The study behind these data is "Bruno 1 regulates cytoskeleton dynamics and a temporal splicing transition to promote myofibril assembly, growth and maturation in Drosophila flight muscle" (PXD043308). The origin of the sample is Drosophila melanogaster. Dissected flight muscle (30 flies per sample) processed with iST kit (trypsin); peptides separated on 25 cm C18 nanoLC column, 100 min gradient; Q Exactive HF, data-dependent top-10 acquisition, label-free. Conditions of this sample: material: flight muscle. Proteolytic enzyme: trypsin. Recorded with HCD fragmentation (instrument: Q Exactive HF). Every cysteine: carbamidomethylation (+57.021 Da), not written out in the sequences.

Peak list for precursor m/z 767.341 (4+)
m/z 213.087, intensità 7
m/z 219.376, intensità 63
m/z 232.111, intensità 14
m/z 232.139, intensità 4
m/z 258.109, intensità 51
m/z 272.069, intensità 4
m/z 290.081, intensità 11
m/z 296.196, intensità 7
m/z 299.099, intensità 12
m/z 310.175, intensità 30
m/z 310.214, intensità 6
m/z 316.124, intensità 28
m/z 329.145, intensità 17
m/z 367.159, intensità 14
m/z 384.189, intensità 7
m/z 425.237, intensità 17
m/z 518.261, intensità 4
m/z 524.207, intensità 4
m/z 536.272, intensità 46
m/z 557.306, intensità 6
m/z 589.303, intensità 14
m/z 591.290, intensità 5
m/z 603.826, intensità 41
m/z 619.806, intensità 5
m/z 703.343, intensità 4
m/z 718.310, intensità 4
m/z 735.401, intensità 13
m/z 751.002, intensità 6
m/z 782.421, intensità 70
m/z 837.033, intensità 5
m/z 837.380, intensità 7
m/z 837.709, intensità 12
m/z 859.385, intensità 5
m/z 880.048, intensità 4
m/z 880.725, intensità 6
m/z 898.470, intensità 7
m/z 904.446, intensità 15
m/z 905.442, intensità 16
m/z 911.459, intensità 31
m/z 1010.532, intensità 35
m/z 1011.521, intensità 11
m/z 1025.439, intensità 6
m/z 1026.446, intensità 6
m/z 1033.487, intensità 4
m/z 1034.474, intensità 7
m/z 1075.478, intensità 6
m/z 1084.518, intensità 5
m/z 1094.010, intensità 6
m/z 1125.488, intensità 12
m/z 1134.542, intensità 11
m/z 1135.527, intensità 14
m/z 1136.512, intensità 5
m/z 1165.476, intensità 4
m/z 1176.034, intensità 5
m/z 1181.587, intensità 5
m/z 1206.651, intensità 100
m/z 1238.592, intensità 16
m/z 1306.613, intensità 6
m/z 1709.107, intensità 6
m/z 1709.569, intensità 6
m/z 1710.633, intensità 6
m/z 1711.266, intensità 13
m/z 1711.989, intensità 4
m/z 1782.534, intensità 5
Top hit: SNNLECVTVCHM[Oxidation]HTEGPGEYAKPEYK
Estimated probability: 90%
PTMs: oxidation on M12; Calculated mass: 3065.3317 Da; Explained intensity: 22%; Residues the ladder does not order: S1-N3, C6-V7, T8-V9, C10-E15, G18-E19, A21-K22, P23-E24, Y25-K26
Annotation: b(3)-NH3 (299.099), y(2) (310.175), b(3) (316.124), y(4)-H2O (518.261), y(4) (536.272), y(10)^2 (591.290), y(11)^2 (619.806), y(6) (735.401), y(21)^3 (837.033), y(22)^3 (880.048), y(7) (898.470), y(17)^2 (1025.439), y(9) (1084.518), y(19)^2 (1125.488), y(10) (1181.587), y(11) (1238.592)
Looks chimeric with: LLTATESEVATQNR/2 at m/z 766.90, with y(5) (589.303), y(8) (904.446), y(9) (1033.487), y(10) (1134.542), y(12) (1306.613)